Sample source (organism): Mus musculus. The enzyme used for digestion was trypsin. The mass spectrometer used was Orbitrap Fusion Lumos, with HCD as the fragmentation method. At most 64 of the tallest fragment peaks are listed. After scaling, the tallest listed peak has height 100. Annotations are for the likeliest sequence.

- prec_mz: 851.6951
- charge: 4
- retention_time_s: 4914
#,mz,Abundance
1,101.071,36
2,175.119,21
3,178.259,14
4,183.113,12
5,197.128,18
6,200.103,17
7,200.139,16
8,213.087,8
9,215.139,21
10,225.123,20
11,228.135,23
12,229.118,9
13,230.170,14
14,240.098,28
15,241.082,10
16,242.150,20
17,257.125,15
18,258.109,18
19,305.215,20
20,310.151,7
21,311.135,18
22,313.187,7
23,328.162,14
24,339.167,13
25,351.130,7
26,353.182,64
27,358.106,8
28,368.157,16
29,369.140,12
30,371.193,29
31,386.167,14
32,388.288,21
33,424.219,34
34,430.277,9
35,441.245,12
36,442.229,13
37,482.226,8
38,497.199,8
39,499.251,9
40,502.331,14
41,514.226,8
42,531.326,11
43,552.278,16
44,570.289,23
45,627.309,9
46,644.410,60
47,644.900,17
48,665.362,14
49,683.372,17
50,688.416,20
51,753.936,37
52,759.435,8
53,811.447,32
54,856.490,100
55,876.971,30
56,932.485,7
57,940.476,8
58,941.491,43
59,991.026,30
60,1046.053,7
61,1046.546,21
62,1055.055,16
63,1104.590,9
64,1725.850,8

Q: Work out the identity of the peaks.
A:
175.119 y1
430.277 y4
531.326 y5
644.410 y6
759.435 y7
856.490 y8
644.900 y9^2
688.416 y10^2
753.936 y11^2
876.971 y13^2
941.491 y14^2
991.026 y15^2
1055.055 y16^2
1104.590 y17^2
371.193 b3
442.229 b4
570.289 b5
683.372 b6
940.476 b8
932.485 y14-H2O^2
1046.053 y16-H2O^2
1046.546 y16-NH3^2
225.123 b2-H2O
353.182 b3-H2O
424.219 b4-H2O
552.278 b5-H2O
665.362 b6-H2O
215.139 a2
200.103 int. QA
200.139 int. QV-CO
213.087 int. PD
228.135 int. QV
229.118 int. VE
240.098 int. QE-H2O
242.150 int. LQ
257.125 int. QQ
258.109 int. QE
313.187 int. LQA
328.162 int. QAQ
368.157 int. QEQ-H2O
386.167 int. QEQ
441.245 int. LQAQ
499.251 int. QLQE
514.226 int. QEQQ
101.071 imm. Q
305.215 whole tag

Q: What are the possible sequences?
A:
  ELQAQLQEQQVQVEMDMSK(tmtpro)PDLTAALR | highly likely